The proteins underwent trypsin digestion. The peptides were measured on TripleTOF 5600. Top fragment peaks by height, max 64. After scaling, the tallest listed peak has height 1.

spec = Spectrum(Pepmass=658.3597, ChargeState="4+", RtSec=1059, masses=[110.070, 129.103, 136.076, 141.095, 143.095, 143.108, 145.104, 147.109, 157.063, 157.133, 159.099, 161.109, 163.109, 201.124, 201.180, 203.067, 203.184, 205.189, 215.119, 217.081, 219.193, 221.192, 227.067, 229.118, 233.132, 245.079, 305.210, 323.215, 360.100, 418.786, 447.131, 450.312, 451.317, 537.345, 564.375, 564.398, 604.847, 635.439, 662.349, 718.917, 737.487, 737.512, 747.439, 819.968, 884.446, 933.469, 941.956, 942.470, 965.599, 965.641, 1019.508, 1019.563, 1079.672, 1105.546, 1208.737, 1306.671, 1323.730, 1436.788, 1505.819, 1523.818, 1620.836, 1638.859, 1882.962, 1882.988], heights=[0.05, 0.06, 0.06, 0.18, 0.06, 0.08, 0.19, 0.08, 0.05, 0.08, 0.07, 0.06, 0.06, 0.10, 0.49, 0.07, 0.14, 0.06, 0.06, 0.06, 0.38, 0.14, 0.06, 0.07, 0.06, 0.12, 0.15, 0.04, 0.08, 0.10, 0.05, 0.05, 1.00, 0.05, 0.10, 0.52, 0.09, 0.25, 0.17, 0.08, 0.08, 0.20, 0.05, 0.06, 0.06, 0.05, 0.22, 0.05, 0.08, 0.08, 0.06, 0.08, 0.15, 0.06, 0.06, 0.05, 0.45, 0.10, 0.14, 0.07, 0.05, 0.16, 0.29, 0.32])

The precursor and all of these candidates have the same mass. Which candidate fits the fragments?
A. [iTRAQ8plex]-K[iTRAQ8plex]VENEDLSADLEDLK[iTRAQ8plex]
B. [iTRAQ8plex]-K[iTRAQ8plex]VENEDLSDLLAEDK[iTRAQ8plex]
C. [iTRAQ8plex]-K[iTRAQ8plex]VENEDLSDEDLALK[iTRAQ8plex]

Answer: C

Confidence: firm, 99%
Identified fragments: 451.317 y1 | 564.398 y2 | 1323.730 b6 | 1882.962 b11 | 635.439 y3 | 737.512 b1 | 1638.859 b9 | 305.210 whole tag | 1079.672 b4 | 1505.819 b8-H2O | 201.124 int. LS | 604.847 b5++ | 718.917 b7++ | 965.641 b3 | 360.100 int. DED | 229.118 int. VE | 203.067 int. SD | 933.469 b11-NH3++